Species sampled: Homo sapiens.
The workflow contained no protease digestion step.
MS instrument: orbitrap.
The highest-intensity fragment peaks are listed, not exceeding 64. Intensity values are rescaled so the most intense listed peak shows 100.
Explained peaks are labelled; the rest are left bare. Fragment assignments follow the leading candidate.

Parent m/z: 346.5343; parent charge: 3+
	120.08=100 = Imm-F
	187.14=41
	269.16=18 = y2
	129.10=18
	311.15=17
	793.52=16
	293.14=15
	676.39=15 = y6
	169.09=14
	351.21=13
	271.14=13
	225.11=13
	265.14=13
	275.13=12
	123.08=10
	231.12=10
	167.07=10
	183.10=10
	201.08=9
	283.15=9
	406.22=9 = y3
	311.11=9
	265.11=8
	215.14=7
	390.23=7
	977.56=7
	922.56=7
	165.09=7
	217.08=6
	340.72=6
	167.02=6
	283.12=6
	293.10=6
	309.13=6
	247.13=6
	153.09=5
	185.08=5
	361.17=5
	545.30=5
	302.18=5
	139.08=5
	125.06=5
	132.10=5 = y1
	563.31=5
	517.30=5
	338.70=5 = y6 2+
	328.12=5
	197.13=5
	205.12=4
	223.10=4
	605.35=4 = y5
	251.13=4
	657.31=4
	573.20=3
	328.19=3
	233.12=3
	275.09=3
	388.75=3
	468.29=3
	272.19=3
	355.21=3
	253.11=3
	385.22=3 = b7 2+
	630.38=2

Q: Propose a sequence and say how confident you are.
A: FTIAAKHHI
Match confidence: 98%